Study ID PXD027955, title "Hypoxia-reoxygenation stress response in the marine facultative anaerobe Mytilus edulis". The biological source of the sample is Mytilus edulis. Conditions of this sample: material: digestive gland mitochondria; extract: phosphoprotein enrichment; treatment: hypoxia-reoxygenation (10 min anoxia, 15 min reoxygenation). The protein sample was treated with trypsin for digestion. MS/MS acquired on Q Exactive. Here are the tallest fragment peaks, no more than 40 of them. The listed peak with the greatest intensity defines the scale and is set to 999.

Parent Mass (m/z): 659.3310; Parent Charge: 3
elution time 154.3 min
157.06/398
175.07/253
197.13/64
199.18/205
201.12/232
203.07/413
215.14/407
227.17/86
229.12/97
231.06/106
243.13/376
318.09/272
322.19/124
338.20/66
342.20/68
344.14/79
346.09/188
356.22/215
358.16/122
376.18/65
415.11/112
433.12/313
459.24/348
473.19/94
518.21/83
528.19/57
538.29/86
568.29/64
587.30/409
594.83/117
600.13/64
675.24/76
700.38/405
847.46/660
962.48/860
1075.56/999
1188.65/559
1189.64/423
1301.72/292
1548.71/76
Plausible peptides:
#1 SDDDIEILLDFIQHFR: 0.99
Mods: none
Molecular formula: C89H134N22O29
Mass error: +1.2 ppm
Bond coverage: 12 of 15
Order taken from the database: S1-D2, I5-E6, F15-R16
Explained peaks: {"175.07": "a2", "199.18": "internal IL-CO", "201.12": "internal DI-CO", "203.07": "b2", "215.14": "internal IE-CO", "227.17": "internal IL", "229.12": "internal DI", "231.06": "internal DD", "243.13": "internal IE", "318.09": "b3", "322.19": "y2", "342.20": "internal LLD", "344.14": "internal DDI", "346.09": "internal DDD", "356.22": "internal IEI", "358.16": "internal DIE", "376.18": "internal LDF", "415.11": "b4-H2O", "433.12": "b4", "459.24": "y3", "473.19": "internal DDIE", "528.19": "b5-H2O", "538.29": "y8(2+)", "587.30": "y4", "594.83": "y9(2+)", "675.24": "b6", "700.38": "y5", "847.46": "y6", "962.48": "y7", "1075.56": "y8", "1188.65": "y9", "1301.72": "y10"}